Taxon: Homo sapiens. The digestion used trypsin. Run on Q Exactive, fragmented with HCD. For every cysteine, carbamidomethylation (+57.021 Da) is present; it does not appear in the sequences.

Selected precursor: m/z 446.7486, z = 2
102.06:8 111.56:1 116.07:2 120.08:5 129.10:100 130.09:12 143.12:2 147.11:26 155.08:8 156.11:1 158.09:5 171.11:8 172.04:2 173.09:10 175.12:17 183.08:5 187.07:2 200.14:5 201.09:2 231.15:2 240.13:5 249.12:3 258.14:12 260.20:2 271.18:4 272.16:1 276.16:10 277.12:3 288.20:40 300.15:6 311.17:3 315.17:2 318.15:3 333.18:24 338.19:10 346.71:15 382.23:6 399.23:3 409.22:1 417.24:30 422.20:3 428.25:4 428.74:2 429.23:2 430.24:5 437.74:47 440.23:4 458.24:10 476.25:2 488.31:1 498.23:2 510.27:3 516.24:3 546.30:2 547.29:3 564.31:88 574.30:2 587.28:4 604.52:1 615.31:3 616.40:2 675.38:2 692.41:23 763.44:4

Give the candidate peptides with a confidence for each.
EAKFELR
Confidence: firm

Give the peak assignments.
[(175.12, "y1"), (288.20, "y2"), (417.24, "y3"), (564.31, "y4"), (692.41, "y5"), (346.71, "y5++"), (763.44, "y6"), (382.23, "y6++"), (201.09, "b2"), (476.25, "b4"), (158.09, "y1-NH3"), (271.18, "y2-NH3"), (399.23, "y3-H2O"), (546.30, "y4-H2O"), (547.29, "y4-NH3"), (675.38, "y5-NH3"), (338.19, "y5-NH3++"), (183.08, "b2-H2O"), (311.17, "b3-H2O"), (458.24, "b4-H2O"), (587.28, "b5-H2O"), (102.06, "a1"), (173.09, "a2"), (437.74, "precursor-H2O++"), (200.14, "internal AK"), (249.12, "internal FE-CO"), (277.12, "internal FE"), (120.08, "immonium F")]

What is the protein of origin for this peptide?
PALM2-AKAP2 fusion protein (PALM2AKAP2, Q9Y2D5), residues 407 to 413.

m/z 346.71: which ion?
m/z 346.71 is y5++: the last 5 residues (KFELR), charge 2+.

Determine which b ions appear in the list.
b2 and b4.